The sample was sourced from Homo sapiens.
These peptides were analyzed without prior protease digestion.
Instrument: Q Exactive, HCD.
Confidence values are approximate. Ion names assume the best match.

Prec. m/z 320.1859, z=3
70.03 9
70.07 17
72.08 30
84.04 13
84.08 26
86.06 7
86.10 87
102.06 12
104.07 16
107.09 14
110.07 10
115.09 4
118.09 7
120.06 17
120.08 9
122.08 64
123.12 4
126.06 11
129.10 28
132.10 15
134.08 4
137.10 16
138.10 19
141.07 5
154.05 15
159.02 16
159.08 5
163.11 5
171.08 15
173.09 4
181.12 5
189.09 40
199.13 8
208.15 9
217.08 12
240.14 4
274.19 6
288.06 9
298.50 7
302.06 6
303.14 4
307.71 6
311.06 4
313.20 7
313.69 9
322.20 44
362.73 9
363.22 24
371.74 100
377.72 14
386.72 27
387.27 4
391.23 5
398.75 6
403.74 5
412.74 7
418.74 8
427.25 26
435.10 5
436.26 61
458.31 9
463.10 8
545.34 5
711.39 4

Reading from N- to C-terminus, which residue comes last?
That is valine (V).

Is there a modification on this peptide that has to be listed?
Modifications to report: none.

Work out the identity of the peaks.
* 118.09 = y1
* 274.19 = y2
* 387.27 = y3
* 458.31 = y4
* 307.71 = y5 2+
* 371.74 = y6 2+
* 436.26 = y7 2+
* 217.08 = b2
* 363.22 = y6-NH3 2+
* 427.25 = y7-H2O 2+
* 189.09 = a2
* 72.08 = imm(V)
* 84.04 = imm(E-H2O)
* 86.10 = imm(L/I)
* 102.06 = imm(E)

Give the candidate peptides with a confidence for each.
SEQRAIRV (confident)

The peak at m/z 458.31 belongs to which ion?
The ion y4 gives the peak at m/z 458.31; it corresponds to the last 4 residues (AIRV), charge 1+.